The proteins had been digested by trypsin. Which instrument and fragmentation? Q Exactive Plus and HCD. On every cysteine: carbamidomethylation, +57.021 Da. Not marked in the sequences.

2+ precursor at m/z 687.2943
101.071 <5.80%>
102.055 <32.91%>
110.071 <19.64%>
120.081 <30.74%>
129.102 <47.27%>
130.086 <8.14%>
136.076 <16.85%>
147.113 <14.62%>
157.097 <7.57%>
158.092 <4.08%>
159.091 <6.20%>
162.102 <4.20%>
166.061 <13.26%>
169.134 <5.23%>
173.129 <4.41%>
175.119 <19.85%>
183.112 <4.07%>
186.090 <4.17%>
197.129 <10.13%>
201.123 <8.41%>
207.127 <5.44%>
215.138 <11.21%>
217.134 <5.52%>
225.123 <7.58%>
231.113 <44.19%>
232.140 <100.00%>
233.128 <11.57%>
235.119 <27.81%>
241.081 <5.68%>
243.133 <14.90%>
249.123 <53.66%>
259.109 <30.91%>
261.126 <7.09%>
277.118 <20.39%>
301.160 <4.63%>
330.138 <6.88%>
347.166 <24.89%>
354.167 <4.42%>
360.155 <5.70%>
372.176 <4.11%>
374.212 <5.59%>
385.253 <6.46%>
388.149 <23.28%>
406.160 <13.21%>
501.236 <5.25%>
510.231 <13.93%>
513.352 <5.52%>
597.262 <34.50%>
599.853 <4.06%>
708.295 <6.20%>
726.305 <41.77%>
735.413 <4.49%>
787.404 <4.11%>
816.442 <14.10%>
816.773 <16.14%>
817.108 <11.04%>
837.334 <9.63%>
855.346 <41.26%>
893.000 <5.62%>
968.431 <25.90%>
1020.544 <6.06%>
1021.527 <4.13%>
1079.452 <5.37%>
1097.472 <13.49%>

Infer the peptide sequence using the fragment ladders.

Precursor: m/z 687.2943; charge: 2+; neutral mass: 1372.574 Da.

y series, C-terminal residue first, counted from water plus a proton (19.018):
y1 175.119: +156.101 = R
y2 232.140: +57.021 = G
y3 347.166: +115.026 = possibly D
y4 510.231: +163.065 = Y
y5 597.262: +87.031 = S
y6 726.305: +129.043 = E
y7 855.346: +129.041 = E
y8 968.431: +113.085 = L/I
y9 1097.472: +129.041 = E
Final y -> MH+: 276.11 = maybe E + F; order not shown

b ions: N-terminus first, starting mass one proton (1.007):
b2 277.118: +276.111 = maybe E + F; order not shown
b3 406.160: +129.042 = E

What the steps support is <276.111>ELEESY<115.026>GR; they leave the rest open. Each L may be isoleucine.

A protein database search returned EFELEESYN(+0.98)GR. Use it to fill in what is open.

EF weighs 276.111, for the gap of 276.111.
N(+0.98) weighs 115.027, for the gap of 115.026.
Total: 1372.578 Da calculated, 1372.574 Da from the precursor.

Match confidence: 0.99
Explained peaks: 232.140 -> y2; 249.123 -> a2; 726.305 -> y6; 855.346 -> y7; 597.262 -> y5; 102.055 -> a1; 259.109 -> b2-18; 120.081 -> imm F; 968.431 -> y8; 347.166 -> y3; 388.149 -> b3-18; 277.118 -> b2; 175.119 -> y1; 136.076 -> imm Y; 243.133 -> internal EL; 510.231 -> y4; 1097.472 -> y9; 406.160 -> b3; 215.138 -> internal EL-28; 837.334 -> y7-18; 225.123 -> internal EL-18; 330.138 -> y3-17; 708.295 -> y6-18; 501.236 -> b4-18; 354.167 -> internal ELE-18; 372.176 -> internal ELE; 158.092 -> y1-17